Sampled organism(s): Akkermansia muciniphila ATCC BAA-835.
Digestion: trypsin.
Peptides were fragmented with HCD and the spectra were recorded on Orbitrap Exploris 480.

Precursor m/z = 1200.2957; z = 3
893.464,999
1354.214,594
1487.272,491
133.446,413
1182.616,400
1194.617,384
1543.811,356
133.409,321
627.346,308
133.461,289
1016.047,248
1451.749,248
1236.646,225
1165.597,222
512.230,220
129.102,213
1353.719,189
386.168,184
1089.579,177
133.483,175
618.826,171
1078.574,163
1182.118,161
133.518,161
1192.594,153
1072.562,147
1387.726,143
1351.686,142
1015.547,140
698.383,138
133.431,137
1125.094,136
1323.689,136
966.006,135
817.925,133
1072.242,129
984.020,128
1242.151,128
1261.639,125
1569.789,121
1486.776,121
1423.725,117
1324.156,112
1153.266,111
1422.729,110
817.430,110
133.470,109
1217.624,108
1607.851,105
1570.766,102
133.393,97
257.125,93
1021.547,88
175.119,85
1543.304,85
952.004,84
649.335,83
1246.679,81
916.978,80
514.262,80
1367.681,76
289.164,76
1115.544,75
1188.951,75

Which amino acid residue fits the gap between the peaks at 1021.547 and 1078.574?
Delta = 57.027; match: glycine (G) (residue mass 57.021).

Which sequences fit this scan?
AANEKLAQQYGVRGFPTVVFADASGKPFGGFVGGR (confident, 99%)

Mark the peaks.
175.119 y1 | 257.125 b3 | 289.164 y3 | 386.168 b4 | 514.262 b5 | 618.826 y13^2 | 627.346 b6 | 649.335 y7 | 698.383 b7 | 817.430 b15^2 | 817.925 b15^2 M+1 | 893.464 y9 | 966.006 b18^2 | 1015.547 b19^2 | 1016.047 b19^2 M+1 | 1021.547 y10 | 1078.574 y11 | 1165.597 y12 | 1182.118 b22^2 | 1182.616 b22^2 M+1 | 1194.617 prec-NH3^3 | 1217.624 b23^2 | 1236.646 y13 | 1351.686 y14 | 1353.719 b26^2 | 1354.214 b26^2 M+1 | 1422.729 y15 | 1423.725 y15 M+1 | 1486.776 b14 | 1543.304 y30^2 | 1569.789 y16

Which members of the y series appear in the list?
y1, y3, y7, y9, y10, y11, y12, y13, y14, y15, y16 and y30.